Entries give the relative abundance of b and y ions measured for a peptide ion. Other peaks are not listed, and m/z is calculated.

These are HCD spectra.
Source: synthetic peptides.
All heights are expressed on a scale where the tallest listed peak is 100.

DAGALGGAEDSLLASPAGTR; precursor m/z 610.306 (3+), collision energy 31
175.1190 9 y1
187.0713 23 b2
244.0928 72 b3
251.1426 50 y5^2
276.1666 4 y2
294.6586 11 y6^2
315.1299 71 b4
333.1881 8 y3
404.2252 12 y4
428.2140 21 b5
485.2354 9 b6
501.2780 100 y5
542.2569 3 b7
588.3100 77 y6
613.2940 8 b8
659.3471 99 y7
742.3366 5 b9
772.4312 46 y8
857.3635 6 b10
885.5153 8 y9
944.3956 24 b11
972.5472 7 y10
1057.4796 24 b12
1087.5742 7 y11
1170.5637 2 b13

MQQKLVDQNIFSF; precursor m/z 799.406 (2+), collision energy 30
166.0863 81 y1
253.1183 100 y2
260.1064 54 b2
400.1867 31 y3
543.2740 100 b9^2
599.8161 41 b10^2
728.4124 32 b6
843.4393 33 b7
1085.5408 71 b9
1198.6249 37 b10

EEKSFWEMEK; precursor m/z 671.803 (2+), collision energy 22
147.1128 98 y1
259.0925 18 b2
276.1554 24 y2
387.1874 12 b3
407.1959 19 y3
536.2385 14 y4
542.7603 100 y8^2
607.2816 73 y9^2
621.2878 11 b5
722.3178 30 y5
869.3862 28 y6
956.4182 66 y7
1084.5132 21 y8

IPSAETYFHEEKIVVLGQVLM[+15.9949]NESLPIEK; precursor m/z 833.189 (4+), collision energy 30
147.1128 21 y1
211.1441 37 b2
276.1554 20 y2
298.1761 6 b3
369.2133 4 b4
486.2922 100 y4
498.2558 6 b5
595.3103 9 y10^2
599.3763 5 y5
681.3580 4 b18^3
686.4083 24 y6
716.8408 13 b12^2
773.3828 10 b13^2
815.4509 18 y7
822.9171 15 b14^2
872.4512 16 b15^2
928.9933 10 b16^2
929.4938 36 y8
949.5370 5 y17^2
957.5040 8 b17^2
1021.5333 14 b18^2
1040.5371 8 y27^3
1071.0675 8 b19^2
1076.5293 22 y9
1127.6095 8 b20^2
1175.5367 5 b10
1189.6133 18 y10

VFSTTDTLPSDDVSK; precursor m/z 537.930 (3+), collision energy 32
147.1128 11 y1
234.1448 11 y2
247.1441 14 b2
333.2133 7 y3
334.1761 3 b3
374.1796 18 y7^2
430.7216 4 y8^2
448.2402 8 y4
650.2991 9 y6
651.2985 9 b6
683.3226 1 y13^2
747.3519 100 y7
752.3461 8 b7
860.4360 12 y8
865.4302 12 b8
961.4836 5 y9
1076.5106 2 y10

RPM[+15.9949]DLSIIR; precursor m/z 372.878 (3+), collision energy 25
175.1190 13 y1
201.1019 8 b3^2
244.6632 1 y4^2
254.1611 20 b2
258.6154 9 b4^2
288.2030 36 y2
358.6734 5 b6^2
401.1966 6 b3
401.2871 33 y3
432.2364 1 y7^2
488.3191 100 y4
516.2235 84 b4
601.4032 4 y5
629.3076 13 b5
716.3396 8 b6
716.4301 3 y6
829.4236 1 b7

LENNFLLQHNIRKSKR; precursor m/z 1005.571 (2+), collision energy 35
175.1190 100 y1
243.1339 12 b2
303.2139 8 y2
357.1768 8 b3
390.2459 12 y3
471.2198 13 b4
518.3409 21 y4
519.8176 4 y8^2
583.8469 9 y9^2
618.2882 21 b5
640.3889 12 y10^2
674.4420 3 y5
696.9310 11 y11^2
731.3723 8 b6
770.4651 17 y12^2
787.5261 3 y6
810.9521 5 b13^2
844.4564 4 b7
884.5081 67 y14^2
901.5690 6 y7
918.5156 11 b15^2
949.0294 7 y15^2
972.5149 4 b8
1038.6279 10 y8
1109.5739 3 b9
1166.6865 6 y9
1223.6167 4 b10
1279.7705 6 y10
1336.7008 3 b11
1392.8546 4 y11
1492.8019 4 b12
1836.0239 18 b15

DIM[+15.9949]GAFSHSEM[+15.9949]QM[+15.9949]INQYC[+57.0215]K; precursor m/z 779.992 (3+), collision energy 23
147.1128 17 y1
229.1183 23 b2
307.1435 8 y2
376.1537 25 b3
470.2068 7 y3
504.2122 13 b5
651.2807 4 b6
683.7737 5 b12^2
712.3083 25 y5
757.2914 18 b13^2
813.8335 6 b14^2
825.3923 12 y6
844.3473 25 y13^2
917.8815 51 y14^2
934.8842 5 b16^2
953.4000 13 y15^2
981.9108 100 y16^2
1055.4285 65 y17^2

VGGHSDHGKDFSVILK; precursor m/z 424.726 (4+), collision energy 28
147.1128 13 y1
157.0972 2 b2
187.1441 1 y3^2
214.1186 1 b3
236.6783 1 y4^2
260.1969 11 y2
345.6513 1 b7^2
351.1775 1 b4
373.2809 8 y3
381.8889 1 y10^3
408.8513 1 b12^3
411.2420 1 y7^2
420.2312 2 y11^3
438.2096 1 b5
441.8741 1 b13^3
449.2419 1 y12^3
472.3493 4 y4
475.2895 2 y8^2
494.9282 12 y13^3
495.7230 1 b10^2
503.8002 3 y9^2
513.9353 9 y14^3
517.2634 1 b15^3
532.9425 100 y15^3
553.2365 1 b6
559.3813 4 y5
569.2573 1 b11^2
572.3297 11 y10^2
612.7733 13 b12^2
629.8431 2 y11^2
662.3074 6 b13^2
673.3591 8 y12^2
706.4498 2 y6
718.8495 2 b14^2
741.8886 1 y13^2
821.4767 6 y7
949.5717 1 y8
1006.5931 1 y9

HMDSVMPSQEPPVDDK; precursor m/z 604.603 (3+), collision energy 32
147.1128 56 y1
262.1397 16 y2
269.1067 15 b2
335.6740 19 y6^2
377.1667 9 y3
384.1336 6 b3
471.1656 8 b4
556.2669 12 y10^2
570.2341 39 b5
573.2878 23 y5
620.2603 5 b11^2
670.3406 100 y6
701.2745 61 b6
799.3832 10 y7
1014.4738 9 y9
1111.5266 9 y10

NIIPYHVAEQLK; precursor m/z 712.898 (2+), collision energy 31
147.1128 8 y1
228.1343 100 b2
260.1969 5 y2
341.2183 20 b3
388.2554 2 y3
412.7349 11 y7^2
494.2665 5 y8^2
517.2980 4 y4
542.7929 42 y9^2
588.3351 17 y5
599.3350 17 y10^2
687.4036 15 y6
738.3933 2 b6
824.4625 14 y7
987.5258 6 y8
1084.5786 85 y9
1165.6000 1 b10
1197.6626 9 y10

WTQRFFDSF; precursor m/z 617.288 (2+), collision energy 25
166.0863 100 y1
253.1183 56 y2
288.1343 28 b2
491.2325 20 b7^2
534.7485 19 b8^2
719.3624 16 b5
818.3832 13 y6
866.4308 40 b6
946.4418 75 y7
981.4577 60 b7
1047.4894 45 y8
1068.4897 39 b8

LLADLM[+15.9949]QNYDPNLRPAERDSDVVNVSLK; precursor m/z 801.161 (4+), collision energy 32
147.1128 26 y1
227.1754 58 b2
260.1969 16 y2
298.2125 9 b3
347.2289 20 y3
413.2395 22 b4
446.2973 3 y4
526.3235 4 b5
616.3357 2 y11^2
670.3640 100 y18^3
673.3589 2 b6
708.7063 8 y19^3
758.4771 6 y7
763.0607 13 y20^3
764.9019 6 y14^2
801.0751 38 y21^3
801.4175 68 b7
837.4194 8 b14^2
843.7612 29 y22^3
881.4341 3 b23^3
892.7731 29 y23^3
915.4604 3 b8
919.4485 2 b24^3
930.4677 11 y24^3
968.8101 14 y25^3
992.4891 21 y26^3
1005.0424 51 y18^2
1201.1090 9 y21^2
1265.1382 3 y22^2